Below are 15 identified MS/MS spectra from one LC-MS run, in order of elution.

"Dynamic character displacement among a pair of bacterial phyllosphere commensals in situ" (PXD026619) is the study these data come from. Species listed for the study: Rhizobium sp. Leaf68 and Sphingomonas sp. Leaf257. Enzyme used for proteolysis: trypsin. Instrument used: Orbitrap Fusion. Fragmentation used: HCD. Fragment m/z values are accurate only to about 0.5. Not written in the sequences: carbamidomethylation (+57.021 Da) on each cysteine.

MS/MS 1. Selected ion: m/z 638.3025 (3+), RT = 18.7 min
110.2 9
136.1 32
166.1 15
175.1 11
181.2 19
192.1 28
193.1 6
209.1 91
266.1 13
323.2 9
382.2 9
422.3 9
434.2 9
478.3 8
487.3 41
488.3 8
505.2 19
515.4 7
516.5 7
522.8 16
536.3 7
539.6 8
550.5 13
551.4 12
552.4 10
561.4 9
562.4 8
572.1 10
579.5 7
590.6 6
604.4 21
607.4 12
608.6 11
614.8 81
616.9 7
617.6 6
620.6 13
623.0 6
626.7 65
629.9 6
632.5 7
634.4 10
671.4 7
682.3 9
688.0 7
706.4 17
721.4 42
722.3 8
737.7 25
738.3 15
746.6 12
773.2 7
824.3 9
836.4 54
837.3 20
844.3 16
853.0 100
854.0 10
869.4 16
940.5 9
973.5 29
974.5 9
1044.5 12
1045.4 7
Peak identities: {"110.2": "immonium H", "136.1": "immonium Y", "175.1": "y1", "181.2": "a2", "209.1": "b2", "266.1": "b3", "323.2": "b4", "422.3": "b5", "434.2": "y4", "478.3": "y9-H2O²⁺", "487.3": "y9²⁺", "505.2": "y5", "522.8": "y10²⁺", "539.6": "b11²⁺", "604.4": "y11²⁺", "607.4": "b7", "614.8": "y18³⁺", "632.5": "p-H2O³⁺", "634.4": "y6", "682.3": "y13²⁺", "706.4": "b8", "721.4": "y7", "722.3": "y7+i", "746.6": "y14²⁺", "824.3": "y16²⁺", "836.4": "y8", "837.3": "y8+i", "853.0": "y17²⁺", "869.4": "b9", "940.5": "b10", "973.5": "y9", "974.5": "y9+i", "1044.5": "y10", "1045.4": "y10+i"}
Sequence: AHGGVQGVYAHDSEATGTR (very strong, 99%)
Molecular formula: C79H121N27O29
Theoretical neutral mass: 1911.8824 Da
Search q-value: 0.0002
Order not fixed by the main ion series: T16-T18

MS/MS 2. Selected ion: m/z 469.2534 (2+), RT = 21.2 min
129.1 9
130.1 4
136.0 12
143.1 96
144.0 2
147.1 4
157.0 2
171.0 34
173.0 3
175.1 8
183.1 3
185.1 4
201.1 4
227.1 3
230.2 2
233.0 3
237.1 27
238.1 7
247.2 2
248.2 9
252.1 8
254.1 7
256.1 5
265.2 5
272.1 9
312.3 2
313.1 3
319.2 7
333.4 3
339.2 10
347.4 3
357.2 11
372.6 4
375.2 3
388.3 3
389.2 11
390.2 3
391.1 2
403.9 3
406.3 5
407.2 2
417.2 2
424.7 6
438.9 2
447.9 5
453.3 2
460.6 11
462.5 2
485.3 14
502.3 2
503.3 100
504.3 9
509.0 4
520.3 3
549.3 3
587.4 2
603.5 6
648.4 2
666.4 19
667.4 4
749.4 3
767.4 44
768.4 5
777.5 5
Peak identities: {"129.1": "y1-H2O", "136.0": "immonium Y", "143.1": "a2", "147.1": "y1", "171.0": "b2", "230.2": "y2-H2O", "248.2": "y2", "254.1": "b3-H2O", "272.1": "b3", "319.2": "y3", "388.3": "y4-H2O", "389.2": "y4-NH3", "390.2": "y4-NH3+i", "406.3": "y4", "417.2": "b4-H2O", "485.3": "y5-H2O", "503.3": "y5", "504.3": "y5+i", "648.4": "y6-H2O", "666.4": "y6", "667.4": "y6+i", "749.4": "y7-H2O", "767.4": "y7", "768.4": "y7+i"}
Sequence: AVTYPSATK (very strong, 99%)
Molecular formula: C42H68N10O14
Theoretical neutral mass: 936.4916 Da
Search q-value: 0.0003
Order not fixed by the main ion series: A1-V2

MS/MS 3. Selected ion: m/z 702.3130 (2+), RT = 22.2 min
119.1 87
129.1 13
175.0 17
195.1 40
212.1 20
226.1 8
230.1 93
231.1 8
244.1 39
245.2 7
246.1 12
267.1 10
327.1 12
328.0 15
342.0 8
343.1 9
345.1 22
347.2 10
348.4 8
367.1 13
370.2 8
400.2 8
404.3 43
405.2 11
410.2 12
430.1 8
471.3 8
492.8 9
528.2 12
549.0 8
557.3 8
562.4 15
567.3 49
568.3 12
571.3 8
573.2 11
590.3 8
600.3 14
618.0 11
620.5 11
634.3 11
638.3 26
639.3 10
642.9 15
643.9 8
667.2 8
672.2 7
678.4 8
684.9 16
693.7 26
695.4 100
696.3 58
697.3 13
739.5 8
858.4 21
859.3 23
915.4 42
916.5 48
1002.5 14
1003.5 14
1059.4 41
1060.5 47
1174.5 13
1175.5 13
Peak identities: {"175.0": "y1", "212.1": "b2-H2O", "230.1": "b2", "246.1": "y2", "327.1": "b3-H2O", "328.0": "b3-NH3", "345.1": "b3", "347.2": "y3", "404.3": "y4", "405.2": "y4+i", "430.1": "y8²⁺", "471.3": "b5-H2O", "528.2": "b6-H2O", "567.3": "y5", "568.3": "y5+i", "638.3": "y6", "639.3": "y6+i", "678.4": "y7-NH3", "695.4": "y7", "696.3": "y7+i", "858.4": "y8", "915.4": "y9", "1002.5": "y10", "1059.4": "y11", "1174.5": "y12"}
Sequence: TQDGSGYGAYGTAR (very strong, 99%)
Molecular formula: C58H86N18O23
Theoretical neutral mass: 1402.6113 Da
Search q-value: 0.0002
Order not fixed by the main ion series: T1-Q2

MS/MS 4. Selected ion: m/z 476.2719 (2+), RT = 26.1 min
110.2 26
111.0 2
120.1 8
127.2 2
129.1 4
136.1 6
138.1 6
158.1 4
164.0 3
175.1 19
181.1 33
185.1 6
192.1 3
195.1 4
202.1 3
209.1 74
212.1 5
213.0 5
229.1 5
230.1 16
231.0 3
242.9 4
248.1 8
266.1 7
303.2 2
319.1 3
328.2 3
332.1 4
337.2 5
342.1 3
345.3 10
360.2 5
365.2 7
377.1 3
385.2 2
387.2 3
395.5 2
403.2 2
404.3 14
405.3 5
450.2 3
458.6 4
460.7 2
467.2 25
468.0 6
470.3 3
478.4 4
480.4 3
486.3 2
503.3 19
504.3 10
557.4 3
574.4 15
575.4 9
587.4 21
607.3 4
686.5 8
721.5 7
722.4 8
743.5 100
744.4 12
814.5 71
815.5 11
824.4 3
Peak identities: {"175.1": "y1", "181.1": "a2", "209.1": "b2", "248.1": "b3-H2O", "266.1": "b3", "328.2": "y3-NH3", "337.2": "a4", "345.3": "y3", "365.2": "b4", "467.2": "p-H2O²⁺", "478.4": "b5", "587.4": "y5", "607.3": "b6", "686.5": "y6", "743.5": "y7", "744.4": "y7+i", "814.5": "y8", "815.5": "y8+i"}
Sequence: HAGVLEVAR (very strong, 99%)
Molecular formula: C41H70N14O12
Theoretical neutral mass: 950.5298 Da
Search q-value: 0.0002
Order not fixed by the main ion series: V7-A8

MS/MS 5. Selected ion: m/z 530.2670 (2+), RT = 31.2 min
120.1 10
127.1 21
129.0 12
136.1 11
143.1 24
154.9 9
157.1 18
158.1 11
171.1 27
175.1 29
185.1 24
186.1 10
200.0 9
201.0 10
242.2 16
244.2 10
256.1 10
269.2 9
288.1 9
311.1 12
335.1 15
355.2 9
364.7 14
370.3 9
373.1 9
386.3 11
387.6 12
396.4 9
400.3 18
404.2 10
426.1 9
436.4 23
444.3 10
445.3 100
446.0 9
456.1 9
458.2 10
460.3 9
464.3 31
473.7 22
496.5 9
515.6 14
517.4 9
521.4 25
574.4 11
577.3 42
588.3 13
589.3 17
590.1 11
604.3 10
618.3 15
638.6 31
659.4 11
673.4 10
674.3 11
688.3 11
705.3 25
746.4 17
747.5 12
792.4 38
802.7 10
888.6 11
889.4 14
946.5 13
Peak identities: {"143.1": "a2", "157.1": "y1-H2O", "171.1": "b2", "175.1": "y1", "335.1": "y2", "355.2": "b4", "445.3": "y7²⁺", "464.3": "y3", "473.7": "y8²⁺", "521.4": "p-H2O²⁺", "577.3": "y4", "688.3": "y5-NH3", "705.3": "y5", "792.4": "y6", "889.4": "y7", "946.5": "y8"}
Sequence: LGPSQIECR (very strong, 99%)
Molecular formula: C43H74N14O15S
Theoretical neutral mass: 1058.5179 Da
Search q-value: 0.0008
Order not fixed by the main ion series: none

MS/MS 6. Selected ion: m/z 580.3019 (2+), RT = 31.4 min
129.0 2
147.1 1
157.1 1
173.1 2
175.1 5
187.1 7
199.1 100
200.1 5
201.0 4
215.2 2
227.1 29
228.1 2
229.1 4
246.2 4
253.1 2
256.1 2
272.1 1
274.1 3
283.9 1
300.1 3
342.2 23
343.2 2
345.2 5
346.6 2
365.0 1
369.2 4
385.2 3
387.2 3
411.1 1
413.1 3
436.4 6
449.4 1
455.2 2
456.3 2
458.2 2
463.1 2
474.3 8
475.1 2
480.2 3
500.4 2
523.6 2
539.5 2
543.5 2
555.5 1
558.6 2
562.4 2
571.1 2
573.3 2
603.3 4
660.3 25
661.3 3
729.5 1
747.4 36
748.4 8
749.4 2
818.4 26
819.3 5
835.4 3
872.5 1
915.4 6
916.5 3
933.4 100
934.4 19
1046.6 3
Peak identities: {"175.1": "y1", "199.1": "a2", "227.1": "b2", "229.1": "y2-NH3", "246.2": "y2", "342.2": "b3", "345.2": "y3", "385.2": "a4", "413.1": "b4", "474.3": "y4", "475.1": "y4+i", "500.4": "b5", "523.6": "y10²⁺", "603.3": "y5", "660.3": "y6", "661.3": "y6+i", "747.4": "y7", "748.4": "y7+i", "818.4": "y8", "819.3": "y8+i", "915.4": "y9-H2O", "916.5": "y9-H2O+i", "933.4": "y9", "934.4": "y9+i", "1046.6": "y10"}
Sequence: LIDASGEEVAR (very strong, 99%)
Molecular formula: C48H82N14O19
Theoretical neutral mass: 1158.5881 Da
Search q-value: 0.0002
Order not fixed by the main ion series: none

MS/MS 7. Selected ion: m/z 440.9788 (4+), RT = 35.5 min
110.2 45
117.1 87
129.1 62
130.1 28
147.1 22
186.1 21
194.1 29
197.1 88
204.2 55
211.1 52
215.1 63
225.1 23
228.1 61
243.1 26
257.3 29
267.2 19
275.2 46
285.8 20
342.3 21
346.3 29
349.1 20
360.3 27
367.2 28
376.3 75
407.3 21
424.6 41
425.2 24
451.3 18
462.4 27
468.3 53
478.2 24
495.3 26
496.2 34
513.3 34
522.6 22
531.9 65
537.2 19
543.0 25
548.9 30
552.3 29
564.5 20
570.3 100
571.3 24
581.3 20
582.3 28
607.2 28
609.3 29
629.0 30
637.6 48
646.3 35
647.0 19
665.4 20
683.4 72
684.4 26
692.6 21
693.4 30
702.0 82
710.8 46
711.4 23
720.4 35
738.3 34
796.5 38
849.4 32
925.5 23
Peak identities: {"110.2": "immonium H", "129.1": "y1-H2O", "147.1": "y1", "186.1": "y2-H2O", "204.2": "y2", "211.1": "b2-NH3", "228.1": "b2", "257.3": "y5²⁺ or y3-H2O", "275.2": "y3", "285.8": "y6²⁺", "342.3": "y7²⁺", "376.3": "y4", "495.3": "y5-H2O", "513.3": "y5", "531.9": "y10²⁺", "552.3": "y6-H2O", "570.3": "y6", "571.3": "y6+i", "646.3": "y12²⁺", "665.4": "y7-H2O", "683.4": "y7", "684.4": "y7+i", "693.4": "b12²⁺", "710.8": "y13²⁺", "796.5": "y8", "925.5": "y9"}
Sequence: VQLENDHEILGHTAGK (very strong, 99%)
Molecular formula: C75H121N23O26
Theoretical neutral mass: 1759.8853 Da
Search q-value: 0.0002
Order not fixed by the main ion series: V1-Q2, N5-D6

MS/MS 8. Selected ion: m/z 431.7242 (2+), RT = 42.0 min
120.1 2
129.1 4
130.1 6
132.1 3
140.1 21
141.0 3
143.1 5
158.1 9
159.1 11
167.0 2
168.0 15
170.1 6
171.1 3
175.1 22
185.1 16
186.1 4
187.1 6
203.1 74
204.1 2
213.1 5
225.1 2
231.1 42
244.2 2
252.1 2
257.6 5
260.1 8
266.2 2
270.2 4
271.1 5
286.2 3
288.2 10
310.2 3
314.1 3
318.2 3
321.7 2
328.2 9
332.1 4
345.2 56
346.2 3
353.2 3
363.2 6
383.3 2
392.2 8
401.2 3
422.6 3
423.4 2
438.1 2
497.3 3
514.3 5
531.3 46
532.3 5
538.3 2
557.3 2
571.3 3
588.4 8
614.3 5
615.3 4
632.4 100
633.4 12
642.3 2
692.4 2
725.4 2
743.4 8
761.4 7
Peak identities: {"158.1": "y1-NH3", "159.1": "immonium W", "175.1": "y1", "203.1": "a2", "213.1": "b2-H2O", "231.1": "b2", "266.2": "y4²⁺", "270.2": "y2-H2O", "288.2": "y2", "314.1": "b3-H2O", "328.2": "y3-NH3", "332.1": "b3", "345.2": "y3", "514.3": "y4-NH3", "531.3": "y4", "532.3": "y4+i", "557.3": "b5-H2O", "614.3": "y5-H2O", "632.4": "y5", "633.4": "y5+i", "743.4": "y6-H2O", "761.4": "y6"}
Sequence: TETWGLR (very strong, 99%)
Molecular formula: C38H59N11O12
Theoretical neutral mass: 861.4345 Da
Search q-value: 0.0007
Order not fixed by the main ion series: none

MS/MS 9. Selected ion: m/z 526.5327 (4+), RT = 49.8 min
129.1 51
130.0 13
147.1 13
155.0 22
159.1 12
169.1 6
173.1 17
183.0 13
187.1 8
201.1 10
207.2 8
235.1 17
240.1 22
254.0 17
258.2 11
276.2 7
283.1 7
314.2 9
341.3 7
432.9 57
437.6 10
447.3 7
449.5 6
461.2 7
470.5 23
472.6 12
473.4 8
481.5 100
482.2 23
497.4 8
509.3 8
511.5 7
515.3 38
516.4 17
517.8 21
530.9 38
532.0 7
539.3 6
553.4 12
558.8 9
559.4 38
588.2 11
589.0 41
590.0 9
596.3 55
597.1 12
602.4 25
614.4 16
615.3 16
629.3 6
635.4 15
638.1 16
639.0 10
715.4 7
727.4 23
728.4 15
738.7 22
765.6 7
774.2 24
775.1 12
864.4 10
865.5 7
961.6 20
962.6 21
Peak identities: {"129.1": "y1-H2O", "147.1": "y1", "173.1": "a2", "183.0": "b2-H2O", "201.1": "b2", "258.2": "y2-H2O or y5²⁺", "276.2": "y2", "432.9": "y8²⁺", "481.5": "y9²⁺", "515.3": "y5", "516.4": "y5+i", "530.9": "y10²⁺", "539.3": "b5-H2O", "559.4": "y17³⁺", "588.2": "y11²⁺", "596.3": "y6-H2O or y18-H2O³⁺", "614.4": "y6", "635.4": "y19³⁺", "638.1": "y12²⁺", "727.4": "y7", "738.7": "y15²⁺", "774.2": "y16²⁺", "864.4": "y8", "865.5": "y8+i", "961.6": "y9"}
Sequence: EAVEKAGGSVDVPHLVPAAEK (very strong, 99%)
Molecular formula: C92H151N25O31
Theoretical neutral mass: 2102.1008 Da
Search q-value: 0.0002
Order not fixed by the main ion series: E1-A2, V3-E4, G7-S9, P17-A19

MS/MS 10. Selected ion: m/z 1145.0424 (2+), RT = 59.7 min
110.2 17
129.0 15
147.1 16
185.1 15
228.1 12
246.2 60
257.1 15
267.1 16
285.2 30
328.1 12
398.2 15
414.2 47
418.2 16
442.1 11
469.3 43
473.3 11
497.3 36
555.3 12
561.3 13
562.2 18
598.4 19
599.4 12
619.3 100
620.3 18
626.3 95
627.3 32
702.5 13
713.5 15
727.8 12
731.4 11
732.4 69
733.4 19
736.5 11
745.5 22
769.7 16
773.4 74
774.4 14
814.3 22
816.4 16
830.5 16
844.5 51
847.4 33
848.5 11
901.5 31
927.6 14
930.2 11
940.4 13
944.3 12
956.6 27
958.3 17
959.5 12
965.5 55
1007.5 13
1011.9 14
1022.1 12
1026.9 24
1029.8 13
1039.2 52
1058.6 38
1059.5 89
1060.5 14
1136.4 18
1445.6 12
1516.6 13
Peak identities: {"129.0": "y1-H2O", "147.1": "y1", "185.1": "a2", "228.1": "y2-H2O", "246.2": "y2", "418.2": "y4", "469.3": "a4", "497.3": "b4", "562.2": "y6", "598.4": "a5", "619.3": "y7", "620.3": "y7+i", "626.3": "b5", "627.3": "b5+i", "732.4": "y8", "733.4": "y8+i", "745.5": "a6", "773.4": "b6", "774.4": "b6+i", "816.4": "a7", "830.5": "y9-NH3", "844.5": "b7", "847.4": "y9", "848.5": "y9+i", "901.5": "b8", "940.4": "b9-H2O", "965.5": "y20²⁺", "1039.2": "y21²⁺", "1059.5": "y11", "1060.5": "y11+i", "1445.6": "y16", "1516.6": "y17"}
Sequence: VIFHEFAGGSANPDDIGGSGDVK (very strong, 99%)
Molecular formula: C100H149N27O35
Theoretical neutral mass: 2288.0709 Da
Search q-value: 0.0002
Order not fixed by the main ion series: V1-I2, G9-N12, P13-D14, G18-S19, G20-D21

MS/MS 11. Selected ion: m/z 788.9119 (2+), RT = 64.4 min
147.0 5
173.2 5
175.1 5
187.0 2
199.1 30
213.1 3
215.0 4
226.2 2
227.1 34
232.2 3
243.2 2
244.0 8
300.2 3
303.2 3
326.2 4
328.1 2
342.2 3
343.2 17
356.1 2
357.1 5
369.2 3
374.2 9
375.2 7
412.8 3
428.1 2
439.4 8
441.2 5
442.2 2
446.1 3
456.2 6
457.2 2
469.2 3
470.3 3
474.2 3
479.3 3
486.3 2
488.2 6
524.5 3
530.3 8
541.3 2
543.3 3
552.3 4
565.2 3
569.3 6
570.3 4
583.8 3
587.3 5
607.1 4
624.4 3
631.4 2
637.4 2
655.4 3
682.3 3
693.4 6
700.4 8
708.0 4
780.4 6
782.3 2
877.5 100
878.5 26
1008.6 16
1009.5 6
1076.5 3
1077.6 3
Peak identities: {"175.1": "y1", "199.1": "a2", "227.1": "b2", "303.2": "y2", "326.2": "b3", "374.2": "y3", "456.2": "y4-NH3", "457.2": "y4-NH3+i", "530.3": "y5", "541.3": "a5", "552.3": "b5-NH3", "569.3": "b5", "682.3": "b6-H2O", "693.4": "y6", "700.4": "b6", "877.5": "y8", "878.5": "y8+i", "1008.6": "y9", "1009.5": "y9+i"}
Sequence: LIVDQMPSYGVAQR (very strong, 99%)
Molecular formula: C69H113N19O21S
Theoretical neutral mass: 1575.8079 Da
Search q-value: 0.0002
Order not fixed by the main ion series: D4-Q5, P7-S8, G10-V11

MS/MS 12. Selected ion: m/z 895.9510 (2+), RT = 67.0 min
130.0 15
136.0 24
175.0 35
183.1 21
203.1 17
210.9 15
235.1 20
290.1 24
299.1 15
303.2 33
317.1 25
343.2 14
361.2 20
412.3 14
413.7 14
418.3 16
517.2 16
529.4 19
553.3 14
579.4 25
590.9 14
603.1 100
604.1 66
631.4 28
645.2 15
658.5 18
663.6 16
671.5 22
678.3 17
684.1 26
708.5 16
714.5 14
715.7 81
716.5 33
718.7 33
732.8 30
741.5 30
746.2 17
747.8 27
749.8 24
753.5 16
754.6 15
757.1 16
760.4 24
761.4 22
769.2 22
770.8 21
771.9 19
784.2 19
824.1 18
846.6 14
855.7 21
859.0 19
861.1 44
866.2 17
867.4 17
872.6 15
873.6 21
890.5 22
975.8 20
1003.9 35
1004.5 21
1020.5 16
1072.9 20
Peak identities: {"175.0": "y1 or a2", "203.1": "b2", "303.2": "y2", "343.2": "b4-H2O", "361.2": "b4", "418.3": "y3", "517.2": "y4", "553.3": "b6-H2O", "631.4": "y5", "658.5": "b7 or y11-H2O²⁺", "715.7": "y12²⁺", "760.4": "y6", "873.6": "y7", "1020.5": "y8"}
Sequence: TTGTPISLM[+15.9949]IENVDQR (very strong, 99%)
Molecular formula: C74H127N21O28S
Theoretical neutral mass: 1789.8880 Da
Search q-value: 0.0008
Order not fixed by the main ion series: G3-T4, P5-L8, Q15-R16

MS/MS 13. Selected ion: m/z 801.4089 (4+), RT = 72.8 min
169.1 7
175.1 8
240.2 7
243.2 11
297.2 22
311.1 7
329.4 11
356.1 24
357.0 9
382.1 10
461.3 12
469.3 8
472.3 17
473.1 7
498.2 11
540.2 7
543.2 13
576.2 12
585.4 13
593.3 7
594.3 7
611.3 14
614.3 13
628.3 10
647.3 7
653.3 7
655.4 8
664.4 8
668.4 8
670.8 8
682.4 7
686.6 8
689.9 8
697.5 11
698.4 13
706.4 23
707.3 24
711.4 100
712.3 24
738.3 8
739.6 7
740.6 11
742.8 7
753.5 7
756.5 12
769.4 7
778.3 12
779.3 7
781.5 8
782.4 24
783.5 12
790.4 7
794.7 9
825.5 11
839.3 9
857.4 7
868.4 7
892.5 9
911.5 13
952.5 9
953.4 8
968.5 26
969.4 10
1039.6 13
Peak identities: {"175.1": "y1", "311.1": "b3-H2O", "329.4": "b3", "472.3": "y4", "473.1": "y4+i", "498.2": "b5-NH3", "543.2": "y5", "611.3": "b6-NH3", "614.3": "y6", "628.3": "b6", "668.4": "b7-NH3", "711.4": "y7", "712.3": "y7+i", "756.5": "b8", "782.4": "y8", "783.5": "y8+i", "825.5": "y18²⁺", "839.3": "b9-H2O", "857.4": "b9", "911.5": "y9", "968.5": "y10", "969.4": "y10+i", "1039.6": "y11"}
Sequence: QSLADLGATLNQQAAAAPAQTAAAGEAPAAPAER (strong, 90%)
Molecular formula: C134H220N42O49
Theoretical neutral mass: 3201.6014 Da
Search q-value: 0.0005
Order not fixed by the main ion series: Q1-L3, A4-L6, G7-A8, L10-A16, A17-A23, P31-E33

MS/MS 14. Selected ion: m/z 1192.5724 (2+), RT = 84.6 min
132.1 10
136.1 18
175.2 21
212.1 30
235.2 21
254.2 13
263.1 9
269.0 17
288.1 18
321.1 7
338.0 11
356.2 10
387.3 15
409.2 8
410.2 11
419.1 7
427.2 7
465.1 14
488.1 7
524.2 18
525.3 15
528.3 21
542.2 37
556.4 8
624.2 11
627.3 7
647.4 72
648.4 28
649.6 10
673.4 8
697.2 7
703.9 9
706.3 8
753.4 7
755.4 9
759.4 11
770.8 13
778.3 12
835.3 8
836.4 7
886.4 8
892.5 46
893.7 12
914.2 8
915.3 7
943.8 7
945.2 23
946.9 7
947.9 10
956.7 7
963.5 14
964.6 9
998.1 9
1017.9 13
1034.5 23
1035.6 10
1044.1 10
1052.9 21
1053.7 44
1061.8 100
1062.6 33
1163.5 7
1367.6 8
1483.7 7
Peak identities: {"136.1": "immonium Y", "175.2": "y1", "235.2": "a2", "263.1": "b2", "288.1": "y2", "387.3": "y3", "647.4": "y5", "648.4": "y5+i", "835.3": "y7", "886.4": "b9-NH3", "892.5": "y8", "893.7": "y8+i", "946.9": "y19-H2O²⁺", "963.5": "y9", "964.6": "y9+i", "1034.5": "y10", "1035.6": "y10+i", "1061.8": "y21²⁺", "1163.5": "y11", "1367.6": "y13"}
Sequence: VYPNGSADVNGFEAAGGMPYVIR (very strong, 99%)
Molecular formula: C106H158N28O33S
Theoretical neutral mass: 2383.1267 Da
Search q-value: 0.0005
Order not fixed by the main ion series: V1-Y2, P3-N10, G11-F12, G17-M18, P19-Y20

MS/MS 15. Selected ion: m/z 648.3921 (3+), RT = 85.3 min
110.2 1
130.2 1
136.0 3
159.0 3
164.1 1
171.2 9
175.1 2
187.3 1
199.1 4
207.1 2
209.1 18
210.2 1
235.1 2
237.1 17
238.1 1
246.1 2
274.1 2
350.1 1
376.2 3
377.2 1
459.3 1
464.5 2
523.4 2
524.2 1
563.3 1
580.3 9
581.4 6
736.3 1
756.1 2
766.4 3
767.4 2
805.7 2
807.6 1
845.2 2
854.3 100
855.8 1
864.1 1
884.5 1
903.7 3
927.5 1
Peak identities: {"175.1": "y1", "209.1": "a2", "237.1": "b2", "756.1": "y14²⁺", "845.2": "y16-H2O²⁺", "854.3": "y16²⁺", "903.7": "y17²⁺"}
Sequence: HVPVTVLALEGVQVVARR (strong, 90%)
Molecular formula: C87H151N27O23
Theoretical neutral mass: 1942.1476 Da
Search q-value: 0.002
Order not fixed by the main ion series: P3-V4, T5-R17